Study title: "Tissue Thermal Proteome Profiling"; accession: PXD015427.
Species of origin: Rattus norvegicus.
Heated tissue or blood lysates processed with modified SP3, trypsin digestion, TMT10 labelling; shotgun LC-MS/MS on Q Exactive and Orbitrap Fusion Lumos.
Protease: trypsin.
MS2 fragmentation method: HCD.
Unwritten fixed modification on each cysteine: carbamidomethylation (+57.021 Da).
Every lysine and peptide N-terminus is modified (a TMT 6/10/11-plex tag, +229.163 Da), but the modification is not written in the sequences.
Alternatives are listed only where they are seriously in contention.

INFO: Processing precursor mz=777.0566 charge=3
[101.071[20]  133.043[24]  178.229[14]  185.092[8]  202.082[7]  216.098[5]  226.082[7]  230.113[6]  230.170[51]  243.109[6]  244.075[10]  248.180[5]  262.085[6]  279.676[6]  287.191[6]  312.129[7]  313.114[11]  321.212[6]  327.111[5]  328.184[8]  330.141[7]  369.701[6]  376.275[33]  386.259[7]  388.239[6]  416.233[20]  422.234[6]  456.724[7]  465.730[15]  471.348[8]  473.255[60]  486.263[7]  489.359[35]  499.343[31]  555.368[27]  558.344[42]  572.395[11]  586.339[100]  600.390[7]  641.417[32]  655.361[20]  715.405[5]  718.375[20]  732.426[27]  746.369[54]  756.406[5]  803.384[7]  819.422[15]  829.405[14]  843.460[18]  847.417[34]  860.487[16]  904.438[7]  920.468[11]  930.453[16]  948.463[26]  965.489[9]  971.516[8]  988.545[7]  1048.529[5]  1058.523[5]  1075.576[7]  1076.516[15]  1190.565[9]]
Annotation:
376.275,y1 +K
489.359,y2 +L
287.191,b1 +G
416.233,b2 +E
473.255,b3 +G
586.339,b4 +I
746.369,b5 +C
847.417,b6 +T
948.463,b7 +T
1076.516,b8 +Q
1190.565,b9 +N
471.348,y2-H2O
572.395,y3-CH4SO
732.426,y4-CH4SO
860.487,y5-CH4SO
988.545,y6-CH4SO
1075.576,y7-CH4SO
829.405,b6-H2O
930.453,b7-H2O
388.239,a2
558.344,a4
718.375,a5
819.422,a6
920.468,a7
1048.529,a8
202.082,int(NS)
216.098,int(SQ)
230.113,int(TQ)
243.109,int(QN)
244.075,int(CT-H2O)
262.085,int(CT)
312.129,int(QNS-H2O)
330.141,int(QNS)
101.071,imm(Q)
133.043,imm(C(cam))
230.170,tag ion
Best candidate: GEGICTTQNSQQCM(ox)LK
Conf.: probable, 90%
Also possible: none found
Calculated monoisotopic mass: 2328.1278 Da
Precursor mass error: +8.7 ppm
Share of listed intensity explained: 71%
Backbone bonds with an ion: 11 of 15
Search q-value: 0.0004
Source protein: Acrosomal vesicle protein 1 (Acrv1, A0A8I6A9C9)
Protein positions: 218-233
Taxon: Rattus norvegicus